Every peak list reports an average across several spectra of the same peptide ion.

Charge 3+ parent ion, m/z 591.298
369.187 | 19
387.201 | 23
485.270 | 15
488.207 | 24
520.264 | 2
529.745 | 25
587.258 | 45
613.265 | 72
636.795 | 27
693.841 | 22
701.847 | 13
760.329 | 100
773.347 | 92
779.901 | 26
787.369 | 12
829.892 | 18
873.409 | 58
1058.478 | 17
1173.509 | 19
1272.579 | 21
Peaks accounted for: 369.187 y3 +HGR; 613.265 y5 +DE; 760.329 y6 +F; 873.409 y7 +I; 1058.478 y9 +GQ; 529.745 y9++; 1173.509 y10 +D; 587.258 y10++; 1272.579 y11 +V; 636.795 y11++; 773.347 y13++ +C[+57.0215]I; 829.892 y14++ +I; 387.201 b3 +LIC[+57.0215]; 488.207 int(C[+57.0215]IVD)
Potential peptides:
1. LIC[+57.0215]IVDGQIFDEHGR, probability 0.99
PTMs: carbamidomethylation on C3 | Share of listed intensity explained: 86% | Bond coverage: 10 of 14 | Residues whose order the peaks leave open: G7-Q8, D11-E12, H13-R15

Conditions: The origin of the sample is Zea mays. Fragmentation method: CID.